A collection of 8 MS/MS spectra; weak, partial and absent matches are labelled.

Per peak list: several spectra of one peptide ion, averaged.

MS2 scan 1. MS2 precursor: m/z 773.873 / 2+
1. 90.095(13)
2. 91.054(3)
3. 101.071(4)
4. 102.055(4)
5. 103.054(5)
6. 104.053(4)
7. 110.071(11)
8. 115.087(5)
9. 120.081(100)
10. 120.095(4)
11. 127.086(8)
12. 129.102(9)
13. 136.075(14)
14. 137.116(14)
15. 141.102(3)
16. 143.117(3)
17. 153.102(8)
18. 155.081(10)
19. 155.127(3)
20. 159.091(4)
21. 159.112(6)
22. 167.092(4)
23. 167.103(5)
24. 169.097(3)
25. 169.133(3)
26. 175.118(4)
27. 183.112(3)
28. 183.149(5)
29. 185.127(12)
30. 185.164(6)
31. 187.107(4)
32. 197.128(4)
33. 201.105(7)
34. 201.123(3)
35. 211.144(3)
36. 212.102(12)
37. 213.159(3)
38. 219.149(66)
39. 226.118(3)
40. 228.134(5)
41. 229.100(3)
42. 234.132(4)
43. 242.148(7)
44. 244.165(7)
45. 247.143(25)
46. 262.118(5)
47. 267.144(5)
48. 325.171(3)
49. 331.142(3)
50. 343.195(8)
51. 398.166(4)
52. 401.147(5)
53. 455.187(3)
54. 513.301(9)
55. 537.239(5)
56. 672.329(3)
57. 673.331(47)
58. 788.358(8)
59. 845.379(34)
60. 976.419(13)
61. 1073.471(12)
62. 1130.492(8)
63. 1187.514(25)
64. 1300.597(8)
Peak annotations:
| m/z | ion |
|---|---|
| 120.081 | immonium F |
| 219.149 | a2 |
| 673.331 | y6 |
| 845.379 | y8 |
| 1187.514 | y12 |
| 247.143 | b2 |
| 976.419 | y9 |
| 185.127 | y1 |
| 1073.471 | y10 |
| 212.102 | int(GGP) |
| 155.081 | int(GP) |
| 513.301 | y5 |
| 1130.492 | y11 |
| 788.358 | y7 |
| 127.086 | int(GP-CO) |
| 343.195 | y3 |
| 1300.597 | y13 |
| 242.148 | y2 |
| 201.105 | int(PM-CO) |
| 185.164 | int(VI-CO) |
| 401.147 | int(PMGD) |
| 537.239 | y10(2+) |
| 228.134 | int(IGG) |
| 104.053 | immonium M |
| 331.142 | int(C[+57.0215]GL) |
| 229.100 | int(PM) |
| 213.159 | int(VI) |
Candidate sequences: {"FVIGGPMGDC[+57.0215]GLTGR[+10.0083]": "99%"}
Modifications: carbamidomethylation on C10 and a heavy SILAC label on R15
Calculated mass: 1545.7307 Da
Intensity explained: 71%
Order not fixed by the main ion series: F1-V2, G11-L12

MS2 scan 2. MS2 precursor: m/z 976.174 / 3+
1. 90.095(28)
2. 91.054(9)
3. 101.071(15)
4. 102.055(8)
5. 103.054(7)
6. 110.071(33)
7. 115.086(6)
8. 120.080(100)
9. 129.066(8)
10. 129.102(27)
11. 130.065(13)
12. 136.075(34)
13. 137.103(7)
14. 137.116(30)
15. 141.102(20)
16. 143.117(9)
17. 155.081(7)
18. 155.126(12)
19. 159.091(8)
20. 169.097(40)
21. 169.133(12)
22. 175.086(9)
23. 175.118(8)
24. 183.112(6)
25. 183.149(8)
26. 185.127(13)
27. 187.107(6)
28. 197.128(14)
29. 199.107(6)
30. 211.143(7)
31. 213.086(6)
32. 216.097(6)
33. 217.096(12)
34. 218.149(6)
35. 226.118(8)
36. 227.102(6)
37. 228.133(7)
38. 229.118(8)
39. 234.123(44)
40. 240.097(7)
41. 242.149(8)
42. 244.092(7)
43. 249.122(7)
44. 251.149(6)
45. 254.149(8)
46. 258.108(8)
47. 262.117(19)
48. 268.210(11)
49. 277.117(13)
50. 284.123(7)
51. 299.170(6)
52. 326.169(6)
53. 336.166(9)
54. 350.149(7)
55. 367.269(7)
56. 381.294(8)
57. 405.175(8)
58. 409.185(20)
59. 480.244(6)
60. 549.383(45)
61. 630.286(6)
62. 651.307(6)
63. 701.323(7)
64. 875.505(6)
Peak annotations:
| m/z | ion |
|---|---|
| 120.080 | immonium F |
| 549.383 | y5 |
| 234.123 | a2 |
| 136.075 | immonium Y |
| 110.071 | immonium H |
| 137.116 | y1-H2O |
| 409.185 | b3 |
| 262.117 | b2 |
| 101.071 | immonium Q |
| 155.126 | y1 |
| 268.210 | y2 |
| 336.166 | int(PTH) |
| 405.175 | int(FEQ) |
| 254.149 | int(GVP) |
| 102.055 | immonium E |
| 381.294 | y3 |
| 651.307 | int(PTHLSD) |
| 299.170 | int(QLG) |
Candidate sequences: {"NFFEQLGVPTHLSDYGLDGSSIPALLK[+8.0142]": "60%", "none of these": "40%"}

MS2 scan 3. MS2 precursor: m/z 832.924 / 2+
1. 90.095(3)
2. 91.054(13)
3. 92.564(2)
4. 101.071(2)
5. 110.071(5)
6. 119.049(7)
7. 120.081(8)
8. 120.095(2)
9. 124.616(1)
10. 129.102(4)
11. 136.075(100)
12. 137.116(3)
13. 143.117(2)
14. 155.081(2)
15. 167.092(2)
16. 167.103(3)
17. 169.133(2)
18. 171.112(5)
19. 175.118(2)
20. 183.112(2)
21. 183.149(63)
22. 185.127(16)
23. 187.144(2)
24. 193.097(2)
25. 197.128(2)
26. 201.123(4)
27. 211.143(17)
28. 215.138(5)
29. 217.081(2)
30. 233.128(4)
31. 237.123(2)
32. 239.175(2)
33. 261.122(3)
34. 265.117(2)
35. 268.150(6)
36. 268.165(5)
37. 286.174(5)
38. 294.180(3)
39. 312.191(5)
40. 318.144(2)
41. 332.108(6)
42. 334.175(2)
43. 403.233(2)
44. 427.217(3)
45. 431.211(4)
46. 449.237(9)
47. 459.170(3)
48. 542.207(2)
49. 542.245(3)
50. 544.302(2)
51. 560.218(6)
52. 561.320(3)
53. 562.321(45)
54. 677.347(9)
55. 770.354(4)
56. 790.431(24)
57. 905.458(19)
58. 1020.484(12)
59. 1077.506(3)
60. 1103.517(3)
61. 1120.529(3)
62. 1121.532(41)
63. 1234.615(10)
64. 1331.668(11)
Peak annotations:
| m/z | ion |
|---|---|
| 136.075 | immonium Y |
| 183.149 | int(PI-CO) |
| 562.321 | y4 |
| 1121.532 | y9 |
| 790.431 | y6 |
| 905.458 | y7 |
| 211.143 | int(PI) |
| 185.127 | y1 |
| 1020.484 | y8 |
| 1331.668 | y11 |
| 1234.615 | y10 |
| 449.237 | y3 |
| 677.347 | y5 |
| 332.108 | int(TDD) |
| 286.174 | y2 |
| 171.112 | b2 |
| 312.191 | int(PIT) |
| 215.138 | int(IT) |
| 268.165 | y2-H2O |
| 233.128 | int(YP-CO) |
| 542.245 | int(PITDD) |
| 427.217 | int(PITD) |
| 459.170 | int(DDLD) |
| 261.122 | int(YP) |
| 294.180 | int(PIT-H2O) |
| 1103.517 | b10 |
| 217.081 | int(TD) |
| 334.175 | b3 |
| 318.144 | int(GYP) |
| 265.117 | int(YT) |
| 197.128 | int(IT-H2O) |
| 143.117 | a2 |
| 187.144 | int(IT-CO) |
| 237.123 | int(YT-CO) |
| 544.302 | y4-H2O |
Candidate sequences: {"LGYPITDDLDIYTR[+10.0083]": "99%"}
Modifications: a heavy SILAC label on R14
Calculated mass: 1663.8333 Da
Intensity explained: 81%
Order not fixed by the main ion series: L1-G2

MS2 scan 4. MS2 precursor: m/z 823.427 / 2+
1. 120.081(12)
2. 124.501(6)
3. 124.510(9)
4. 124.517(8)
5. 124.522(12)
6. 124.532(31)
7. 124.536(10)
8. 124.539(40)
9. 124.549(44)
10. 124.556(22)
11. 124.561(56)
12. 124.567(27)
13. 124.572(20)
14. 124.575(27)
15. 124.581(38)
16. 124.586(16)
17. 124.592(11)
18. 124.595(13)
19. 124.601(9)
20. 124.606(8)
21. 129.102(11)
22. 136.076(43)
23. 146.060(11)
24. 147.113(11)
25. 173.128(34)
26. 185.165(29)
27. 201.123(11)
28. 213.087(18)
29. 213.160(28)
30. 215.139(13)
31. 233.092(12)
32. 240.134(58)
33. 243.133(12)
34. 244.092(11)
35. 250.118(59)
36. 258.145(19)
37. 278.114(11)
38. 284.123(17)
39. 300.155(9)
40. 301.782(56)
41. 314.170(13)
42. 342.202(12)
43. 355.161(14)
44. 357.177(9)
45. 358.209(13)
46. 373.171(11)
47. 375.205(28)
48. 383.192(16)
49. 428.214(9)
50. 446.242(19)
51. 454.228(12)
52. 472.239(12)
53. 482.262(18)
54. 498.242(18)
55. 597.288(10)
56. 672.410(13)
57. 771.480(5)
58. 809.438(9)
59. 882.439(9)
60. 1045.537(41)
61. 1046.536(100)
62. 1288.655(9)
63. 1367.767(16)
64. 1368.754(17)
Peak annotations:
| m/z | ion |
|---|---|
| 240.134 | b3-H2O |
| 1045.537 | y10 |
| 258.145 | b3 |
| 454.228 | b5-H2O |
| 472.239 | b5 |
| 147.113 | y1 |
| 129.102 | y1-H2O |
Candidate sequences: {"GTVVDI[+15.9949]PALC[+57.0215]DALASK": "90%"}
Modifications: oxidation on I6 and carbamidomethylation on C10
Calculated mass: 1644.8393 Da
Intensity explained: 12%
Order not fixed by the main ion series: G1-V3, V4-D5, P7-S15

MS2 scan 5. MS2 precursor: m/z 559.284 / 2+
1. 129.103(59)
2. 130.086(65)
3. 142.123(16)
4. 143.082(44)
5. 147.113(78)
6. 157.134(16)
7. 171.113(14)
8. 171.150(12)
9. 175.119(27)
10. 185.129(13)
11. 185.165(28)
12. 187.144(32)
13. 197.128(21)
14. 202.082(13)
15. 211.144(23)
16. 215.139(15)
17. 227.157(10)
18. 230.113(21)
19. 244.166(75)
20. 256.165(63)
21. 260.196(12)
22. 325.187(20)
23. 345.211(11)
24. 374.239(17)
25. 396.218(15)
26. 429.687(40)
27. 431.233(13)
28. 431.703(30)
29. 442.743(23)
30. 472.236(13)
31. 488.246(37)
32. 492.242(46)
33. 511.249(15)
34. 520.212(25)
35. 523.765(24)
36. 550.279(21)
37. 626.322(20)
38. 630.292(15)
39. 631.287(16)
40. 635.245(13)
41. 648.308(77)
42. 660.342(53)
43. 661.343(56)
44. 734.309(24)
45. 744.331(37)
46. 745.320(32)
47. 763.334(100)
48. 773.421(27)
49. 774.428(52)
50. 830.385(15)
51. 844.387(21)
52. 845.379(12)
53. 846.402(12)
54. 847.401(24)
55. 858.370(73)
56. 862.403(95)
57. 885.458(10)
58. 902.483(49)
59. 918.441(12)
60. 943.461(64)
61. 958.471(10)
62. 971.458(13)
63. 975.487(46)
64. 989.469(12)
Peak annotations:
| m/z | ion |
|---|---|
| 763.334 | y6 |
| 862.403 | y7 |
| 147.113 | y1 |
| 858.370 | b8 |
| 130.086 | y1-NH3 |
| 943.461 | a9 |
| 256.165 | b3 |
| 129.103 | y1-H2O |
| 492.242 | b5 |
| 975.487 | y8 |
| 143.082 | b2 |
| 429.687 | b8(2+) |
| 488.246 | y8(2+) |
| 744.331 | b7 |
| 745.320 | y6-H2O |
| 431.703 | y7(2+) |
| 523.765 | y9(2+) |
| 844.387 | y7-H2O |
| 550.279 | precursor-H2O(2+) |
| 626.322 | y5 |
| 374.239 | y3 |
| 157.134 | int(AL-CO) |
| 830.385 | a8 |
| 185.129 | int(AL) |
| 971.458 | b9 |
| 472.236 | y4-NH3 |
| 845.379 | y7-NH3 |
| 260.196 | y2 |
Candidate sequences: {"AALVDHDNIK, carrying a sodium ion in place of a proton (+21.982 Da) at an undetermined site": "99%"}

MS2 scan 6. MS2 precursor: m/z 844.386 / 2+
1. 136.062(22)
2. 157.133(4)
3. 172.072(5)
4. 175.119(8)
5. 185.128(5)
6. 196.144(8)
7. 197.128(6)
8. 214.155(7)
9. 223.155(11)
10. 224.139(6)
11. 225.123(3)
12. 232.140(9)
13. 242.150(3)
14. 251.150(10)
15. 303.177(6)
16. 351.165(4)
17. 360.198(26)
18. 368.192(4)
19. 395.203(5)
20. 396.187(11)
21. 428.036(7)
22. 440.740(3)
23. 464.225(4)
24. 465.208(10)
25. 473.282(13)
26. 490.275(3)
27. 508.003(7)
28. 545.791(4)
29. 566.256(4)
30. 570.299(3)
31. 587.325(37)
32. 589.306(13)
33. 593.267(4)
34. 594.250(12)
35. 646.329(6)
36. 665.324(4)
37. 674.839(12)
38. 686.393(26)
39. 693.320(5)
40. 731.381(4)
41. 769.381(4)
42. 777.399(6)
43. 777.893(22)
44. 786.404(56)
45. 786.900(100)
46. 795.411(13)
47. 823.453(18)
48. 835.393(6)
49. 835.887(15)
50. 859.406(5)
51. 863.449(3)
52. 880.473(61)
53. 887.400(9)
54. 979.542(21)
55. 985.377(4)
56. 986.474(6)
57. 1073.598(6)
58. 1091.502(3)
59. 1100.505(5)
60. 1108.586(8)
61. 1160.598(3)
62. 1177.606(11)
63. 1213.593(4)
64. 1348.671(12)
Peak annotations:
| m/z | ion |
|---|---|
| 880.473 | y9 |
| 587.325 | y6 |
| 686.393 | y7 |
| 360.198 | y4 |
| 979.542 | y10 |
| 823.453 | y8 |
| 473.282 | y5 |
| 589.306 | y12-H2O(2+) |
| 674.839 | y14-H2O(2+) |
| 1348.671 | y14-H2O |
| 1177.606 | y12-H2O |
| 232.140 | y2 |
| 175.119 | y1 |
| 1108.586 | y11 |
| 646.329 | y13-H2O(2+) |
| 303.177 | y3 |
| 172.072 | int(GN) |
| 545.791 | y11-H2O(2+) |
| 242.150 | int(LGA) |
| 440.740 | y9(2+) |
| 490.275 | y10(2+) |
| 570.299 | y6-NH3 |
| 863.449 | y9-NH3 |
Candidate sequences: {"[+45.9877]-QM[+15.9949]GNSEVGHVNLGAGR": "99%"}
Modifications: methylthio (MMTS) blocking on the N-terminus and oxidation on M2
Calculated mass: 1686.7566 Da
Intensity explained: 42%
Order not fixed by the main ion series: Q1-S5

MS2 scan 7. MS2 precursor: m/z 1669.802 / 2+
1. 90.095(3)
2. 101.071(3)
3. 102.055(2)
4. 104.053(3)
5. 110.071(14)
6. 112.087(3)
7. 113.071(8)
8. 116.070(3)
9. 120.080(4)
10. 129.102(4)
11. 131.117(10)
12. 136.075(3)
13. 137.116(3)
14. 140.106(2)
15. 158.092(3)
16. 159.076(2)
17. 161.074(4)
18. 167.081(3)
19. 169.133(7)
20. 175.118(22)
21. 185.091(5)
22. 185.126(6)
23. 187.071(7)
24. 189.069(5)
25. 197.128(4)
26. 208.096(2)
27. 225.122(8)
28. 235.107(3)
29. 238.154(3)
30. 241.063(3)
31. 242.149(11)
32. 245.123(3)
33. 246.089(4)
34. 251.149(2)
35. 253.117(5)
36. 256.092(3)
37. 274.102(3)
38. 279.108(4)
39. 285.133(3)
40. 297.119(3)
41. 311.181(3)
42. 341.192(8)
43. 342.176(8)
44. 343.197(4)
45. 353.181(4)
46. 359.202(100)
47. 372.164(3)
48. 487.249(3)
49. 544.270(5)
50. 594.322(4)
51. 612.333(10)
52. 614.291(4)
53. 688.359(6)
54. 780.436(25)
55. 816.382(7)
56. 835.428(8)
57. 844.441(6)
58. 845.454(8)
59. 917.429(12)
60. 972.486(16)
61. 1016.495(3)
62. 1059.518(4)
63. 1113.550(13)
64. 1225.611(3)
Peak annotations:
| m/z | ion |
|---|---|
| 359.202 | y3 |
| 175.118 | y1 |
| 972.486 | y8 |
| 110.071 | immonium H |
| 242.149 | int(LQ) |
| 341.192 | y3-H2O |
| 835.428 | y7 |
| 342.176 | y3-NH3 |
| 688.359 | y6 |
| 185.091 | int(PS) |
| 120.080 | immonium F |
| 343.197 | int(LQT) |
| 1059.518 | y9 |
| 285.133 | int(HF) |
| 101.071 | immonium Q |
| 372.164 | int(SHF) |
| 158.092 | y1-NH3 |
| 245.123 | y2-NH3 |
| 167.081 | int(PS-H2O) |
| 112.087 | immonium R-NH3 |
| 104.053 | immonium M |
| 251.149 | int(HL) |
| 102.055 | immonium E |
Candidate sequences: {"RFEEHLQHEAEERLQTM[+15.9949]VSHFTIDPSR": "55%", "none of these": "45%"}

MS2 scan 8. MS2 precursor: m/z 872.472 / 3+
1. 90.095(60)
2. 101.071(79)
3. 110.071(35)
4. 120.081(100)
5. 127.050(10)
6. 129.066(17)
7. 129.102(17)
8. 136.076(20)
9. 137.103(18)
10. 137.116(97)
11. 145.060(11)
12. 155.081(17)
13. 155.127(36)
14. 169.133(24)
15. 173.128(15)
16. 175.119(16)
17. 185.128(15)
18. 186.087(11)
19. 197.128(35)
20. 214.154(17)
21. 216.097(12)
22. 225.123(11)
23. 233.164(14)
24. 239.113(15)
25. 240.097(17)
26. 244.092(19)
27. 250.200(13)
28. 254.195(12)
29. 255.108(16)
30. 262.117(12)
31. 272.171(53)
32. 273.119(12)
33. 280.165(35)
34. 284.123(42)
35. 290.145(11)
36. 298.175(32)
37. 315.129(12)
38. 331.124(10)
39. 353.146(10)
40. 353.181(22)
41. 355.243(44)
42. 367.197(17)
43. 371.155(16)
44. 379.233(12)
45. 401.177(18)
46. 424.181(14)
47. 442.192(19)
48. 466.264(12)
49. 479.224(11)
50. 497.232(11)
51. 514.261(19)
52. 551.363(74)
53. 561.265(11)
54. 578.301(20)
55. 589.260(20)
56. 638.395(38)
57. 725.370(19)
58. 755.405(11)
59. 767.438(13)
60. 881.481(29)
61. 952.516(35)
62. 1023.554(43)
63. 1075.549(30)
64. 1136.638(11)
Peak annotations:
| m/z | ion |
|---|---|
| 120.081 | immonium F |
| 137.116 | y1-H2O |
| 101.071 | immonium Q |
| 551.363 | y5 |
| 355.243 | y3 |
| 1023.554 | y10 |
| 284.123 | int(PGE) |
| 638.395 | y6 |
| 155.127 | y1 |
| 280.165 | int(PVT-H2O) |
| 952.516 | y9 |
| 298.175 | int(PVT) |
| 881.481 | y8 |
| 589.260 | int(PGESAF) |
| 442.192 | int(PGESA) |
| 514.261 | b5 |
| 401.177 | b4 |
| 371.155 | int(PGES) |
| 255.108 | b3-H2O |
| 767.438 | y7 |
| 254.195 | y2 |
| 273.119 | b3 |
| 315.129 | int(ANE) |
| 755.405 | b7 |
| 1136.638 | y11 |
| 497.232 | b5-NH3 |
| 145.060 | b2 |
| 331.124 | int(NES) |
| 127.050 | b2-H2O |
Candidate sequences: {"GSQQLQLK[+8.0142]PGESAFIAANESPVTVK[+8.0142]": "99%"}
Modifications: a heavy SILAC label on K8 and a heavy SILAC label on K25
Calculated mass: 2614.3937 Da
Intensity explained: 57%
Order not fixed by the main ion series: G1-S2, Q6-L7, K8-F14, P21-V22

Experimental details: Sample origin: Escherichia coli. The method of fragmentation was HCD.